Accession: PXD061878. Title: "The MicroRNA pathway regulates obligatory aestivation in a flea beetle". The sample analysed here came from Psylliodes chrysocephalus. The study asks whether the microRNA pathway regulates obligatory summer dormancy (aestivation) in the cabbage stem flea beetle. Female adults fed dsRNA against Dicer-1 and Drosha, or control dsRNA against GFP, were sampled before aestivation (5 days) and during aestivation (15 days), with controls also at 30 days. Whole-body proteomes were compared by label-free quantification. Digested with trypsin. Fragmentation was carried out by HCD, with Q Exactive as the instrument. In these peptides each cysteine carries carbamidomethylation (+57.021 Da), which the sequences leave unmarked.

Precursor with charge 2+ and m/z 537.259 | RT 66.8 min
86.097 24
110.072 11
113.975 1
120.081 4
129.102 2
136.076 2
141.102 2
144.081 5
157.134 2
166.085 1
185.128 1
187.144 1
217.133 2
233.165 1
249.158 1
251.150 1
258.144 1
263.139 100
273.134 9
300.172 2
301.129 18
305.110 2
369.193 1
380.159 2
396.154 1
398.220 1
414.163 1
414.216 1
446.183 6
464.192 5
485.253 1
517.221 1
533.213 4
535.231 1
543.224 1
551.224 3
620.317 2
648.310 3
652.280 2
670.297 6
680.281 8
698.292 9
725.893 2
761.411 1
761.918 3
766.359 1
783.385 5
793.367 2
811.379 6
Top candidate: HYYSFIPF (high)
Calculated mass: 1072.5018 Da
Explained intensity: 82%
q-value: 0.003
Taxon: Psylliodes chrysocephalus
Termini: one end was not made by the enzyme
Ion assignments:
mz,ion
86.097,L/I immonium
110.072,H immonium
120.081,F immonium
136.076,Y immonium
166.085,y1
263.139,y2
273.134,a2
301.129,b2
396.154,internal YYS-H2O
414.163,internal YYS
446.183,b3-H2O
464.192,b3
533.213,b4-H2O
551.224,b4
670.297,a5
680.281,b5-H2O
698.292,b5
783.385,a6
793.367,b6-H2O
811.379,b6